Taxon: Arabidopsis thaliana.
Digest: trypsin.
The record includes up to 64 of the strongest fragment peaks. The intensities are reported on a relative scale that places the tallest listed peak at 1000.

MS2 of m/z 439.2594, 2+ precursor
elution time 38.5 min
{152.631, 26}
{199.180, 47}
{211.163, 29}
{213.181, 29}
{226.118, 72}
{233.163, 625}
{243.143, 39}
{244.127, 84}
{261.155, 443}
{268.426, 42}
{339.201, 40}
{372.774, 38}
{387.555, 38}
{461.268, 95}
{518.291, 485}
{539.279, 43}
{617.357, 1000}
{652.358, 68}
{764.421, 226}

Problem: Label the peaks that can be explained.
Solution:
461.27,y4
518.29,y5
764.42,y7
261.16,b2
617.36,b6
244.13,y2-NH3
243.14,b2-H2O
233.16,a2

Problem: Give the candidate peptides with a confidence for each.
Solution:
  LFVGSLNK - 99%

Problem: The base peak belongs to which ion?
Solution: The peak at m/z 617.357 is assigned to b6, which represents the first 6 residues (LFVGSL), charge 1+.